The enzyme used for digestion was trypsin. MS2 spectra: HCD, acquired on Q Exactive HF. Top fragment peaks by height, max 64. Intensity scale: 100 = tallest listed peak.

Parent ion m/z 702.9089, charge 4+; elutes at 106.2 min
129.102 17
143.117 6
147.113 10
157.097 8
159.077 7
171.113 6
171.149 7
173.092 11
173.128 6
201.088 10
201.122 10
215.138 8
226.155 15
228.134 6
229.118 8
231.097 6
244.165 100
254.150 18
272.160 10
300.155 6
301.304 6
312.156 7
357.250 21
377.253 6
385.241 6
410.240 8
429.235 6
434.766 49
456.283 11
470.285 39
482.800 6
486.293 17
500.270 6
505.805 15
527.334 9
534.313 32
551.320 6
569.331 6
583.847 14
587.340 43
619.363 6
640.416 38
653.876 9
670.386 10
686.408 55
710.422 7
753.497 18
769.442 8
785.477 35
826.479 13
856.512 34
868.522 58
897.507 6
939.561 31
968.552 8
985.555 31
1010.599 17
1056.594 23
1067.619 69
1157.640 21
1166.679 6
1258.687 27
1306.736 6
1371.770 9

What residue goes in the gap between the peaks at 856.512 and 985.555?
They sit 129.043 apart, and that matches glutamate (E) (residue mass 129.043).

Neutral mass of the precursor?
2807.606 Da, which is the difference m/z − 1.00728 multiplied by 4.

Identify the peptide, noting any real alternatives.
VVRTALLDAAGVASLLTTAEAVVTEIPK [99%]

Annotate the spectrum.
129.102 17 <y1-H2O>
143.117 6 <int VA-CO>
147.113 10 <y1>
157.097 8 <int GV>
159.077 7 <int AS>
171.113 6 <int VA>
171.149 7 <a2>
173.092 11 <int TA>
173.128 6 <int SL-CO>
201.088 10 <int AE>
201.122 10 <int SL>
215.138 8 <int LT>
226.155 15 <y2-H2O>
228.134 6 <int AGV>
229.118 8 <int LD>
231.097 6 <int TE>
244.165 100 <y2>
254.150 18 <int ASL-H2O>
272.160 10 <int ASL>
300.155 6 <int LDA>
301.304 6 <unknown>
312.156 7 <unknown>
357.250 21 <y3>
377.253 6 <b7++>
385.241 6 <unknown>
410.240 8 <unknown>
429.235 6 <int VVTE>
434.766 49 <b8++>
456.283 11 <unknown>
470.285 39 <b9++>
482.800 6 <unknown>
486.293 17 <y4>
500.270 6 <unknown>
505.805 15 <b10++>
527.334 9 <b5>
534.313 32 <b11++>
551.320 6 <unknown>
569.331 6 <y5-H2O>
583.847 14 <b12++>
587.340 43 <y5>
619.363 6 <b13++>
640.416 38 <b6>
653.876 9 <b14-H2O++>
670.386 10 <unknown>
686.408 55 <y6>
710.422 7 <b15-H2O++>
753.497 18 <b7>
769.442 8 <unknown>
785.477 35 <y7>
826.479 13 <unknown>
856.512 34 <y8>
868.522 58 <b8>
897.507 6 <unknown>
939.561 31 <b9>
968.552 8 <unknown>
985.555 31 <y9>
1010.599 17 <b10>
1056.594 23 <y10>
1067.619 69 <b11>
1157.640 21 <y11>
1166.679 6 <b12>
1258.687 27 <y12>
1306.736 6 <b14-H2O>
1371.770 9 <y13>